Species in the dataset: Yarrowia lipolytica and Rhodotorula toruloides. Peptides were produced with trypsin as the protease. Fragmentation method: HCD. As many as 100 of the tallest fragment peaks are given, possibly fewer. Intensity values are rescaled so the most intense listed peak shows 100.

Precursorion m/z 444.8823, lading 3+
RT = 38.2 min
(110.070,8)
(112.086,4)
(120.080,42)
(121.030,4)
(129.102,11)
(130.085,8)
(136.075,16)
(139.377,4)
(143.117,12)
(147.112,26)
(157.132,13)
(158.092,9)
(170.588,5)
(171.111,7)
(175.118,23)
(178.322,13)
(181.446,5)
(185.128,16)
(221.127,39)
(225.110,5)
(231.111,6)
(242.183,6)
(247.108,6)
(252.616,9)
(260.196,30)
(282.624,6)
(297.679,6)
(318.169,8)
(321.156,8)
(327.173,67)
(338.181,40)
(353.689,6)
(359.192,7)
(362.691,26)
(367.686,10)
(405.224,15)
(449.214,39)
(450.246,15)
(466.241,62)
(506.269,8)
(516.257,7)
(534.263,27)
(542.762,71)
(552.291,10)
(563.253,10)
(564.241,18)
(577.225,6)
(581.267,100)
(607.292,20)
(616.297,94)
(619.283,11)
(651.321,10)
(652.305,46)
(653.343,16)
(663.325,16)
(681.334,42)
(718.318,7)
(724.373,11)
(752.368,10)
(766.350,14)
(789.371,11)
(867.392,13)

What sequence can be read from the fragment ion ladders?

Since the precursor at m/z 444.8823 has charge 3+, its neutral mass is 1331.625 Da.

y series, read from the C-terminus, starting from water plus a proton (19.018):
y1 175.118: +156.100 = R
y2 338.181: +163.063 = Y
y3 466.241: +128.060 = Q
y4 581.267: +115.026 = D
y5 652.305: +71.038 = A
From the final y ion to the full peptide (MH+): 680.33 = a stretch of undetermined residues

Take a proton (1.007) as the start and read the b series from the N-terminus:
b ion 405.224: +404.217 = a stretch of undetermined residues
b ion 534.263: +129.039 = E
b ion 681.334: +147.071 = F
b ion 752.368: +71.034 = A
b ion 867.392: +115.024 = D
Delta mass, final b ion to full peptide (MH+ minus water): 447.23 = a stretch of undetermined residues

Reading, N- to C-terminus: {404.217}EFADQYR (unresolved stretches are given as masses).

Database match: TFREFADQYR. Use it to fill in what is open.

404.217 = TFR (calculated 404.217)
Peptide mass: 1331.626 Da (calculated).

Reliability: confident, 99%
Fragment assignments:
m/z 175.12: y(1)+
m/z 338.18: y(2)+
m/z 466.24: y(3)+
m/z 581.27: y(4)+
m/z 652.31: y(5)+
m/z 542.76: y(8)++
m/z 616.30: y(9)++
m/z 405.22: b(3)+
m/z 534.26: b(4)+
m/z 681.33: b(5)+
m/z 752.37: b(6)+
m/z 867.39: b(7)+
m/z 158.09: y(1)-NH3+
m/z 321.16: y(2)-NH3+
m/z 449.21: y(3)-NH3+
m/z 225.11: y(3)-NH3++
m/z 563.25: y(4)-H2O+
m/z 564.24: y(4)-NH3+
m/z 282.62: y(4)-NH3++
m/z 607.29: y(9)-H2O++
m/z 231.11: b(2)-H2O+
m/z 516.26: b(4)-H2O+
m/z 663.33: b(5)-H2O+
m/z 367.69: b(6)-H2O++
m/z 221.13: a(2)+
m/z 506.27: a(4)+
m/z 653.34: a(5)+
m/z 724.37: a(6)+
m/z 112.09: immonium R-NH3
m/z 120.08: immonium F
m/z 136.08: immonium Y